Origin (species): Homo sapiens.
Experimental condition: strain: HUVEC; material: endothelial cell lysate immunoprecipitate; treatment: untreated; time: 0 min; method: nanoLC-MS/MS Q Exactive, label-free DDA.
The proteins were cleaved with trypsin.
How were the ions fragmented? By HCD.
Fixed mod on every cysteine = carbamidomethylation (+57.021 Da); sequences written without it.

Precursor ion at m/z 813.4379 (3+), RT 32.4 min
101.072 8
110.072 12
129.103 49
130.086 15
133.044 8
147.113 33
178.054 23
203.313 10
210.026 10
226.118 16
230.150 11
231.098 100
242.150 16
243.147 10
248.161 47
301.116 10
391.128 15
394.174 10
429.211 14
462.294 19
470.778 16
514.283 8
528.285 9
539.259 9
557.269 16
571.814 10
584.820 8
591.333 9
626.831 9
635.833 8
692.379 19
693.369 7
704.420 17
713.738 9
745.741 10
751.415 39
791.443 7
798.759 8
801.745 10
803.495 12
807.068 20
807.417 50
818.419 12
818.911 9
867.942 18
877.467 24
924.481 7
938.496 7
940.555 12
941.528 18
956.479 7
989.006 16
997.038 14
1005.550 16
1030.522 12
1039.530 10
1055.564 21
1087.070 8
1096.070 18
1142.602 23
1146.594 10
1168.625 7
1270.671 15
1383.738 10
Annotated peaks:
mz,ion
231.098,internal-ET
807.417,precursor-H2O(3+)
129.103,y1-H2O
248.161,y2
751.415,y20(3+)
147.113,y1
877.467,y16(2+)
1142.602,y10
1055.564,b10
462.294,y4
692.379,y12(2+)
867.942,b16(2+)
941.528,y17(2+)
1096.070,b20(2+)
704.420,y6
989.006,b18(2+)
1005.550,y18(2+)
470.778,y8(2+)
557.269,b5
242.150,internal-LQ
130.086,y1-NH3
1270.671,y11
429.211,b4
997.038,y18-NH3(2+)
940.555,y8
818.419,b15(2+)
1030.522,b19-H2O(2+)
803.495,y7
110.072,immonium H
230.150,y2-H2O
1383.738,b13
243.147,internal-NK
571.814,y10(2+)
1039.530,b19(2+)
301.116,b3
1146.594,b21(2+)
539.259,b5-H2O
528.285,b10(2+)
591.333,y5
626.831,y11-H2O(2+)
584.820,b11(2+)
635.833,y11(2+)
101.072,immonium Q
1087.070,b20-H2O(2+)
1168.625,b11
924.481,b17(2+)
791.443,y14(2+)
956.479,b9
Peptide matches:
1. ADNKQKGDVVLQSDHVIETLTK - 0.99
Modifications: none | Formula: C104H176N30O37 | Share of listed intensity explained: 83% | Backbone bonds with an ion: 19 of 21 | Protein: Unconventional myosin-Ic (MYO1C, O00159) | Residues: 984-1005 | Taxon: Homo sapiens | Neutral mass: 2437.292 Da | Residues whose order the peaks leave open: A1-D2, G7-D8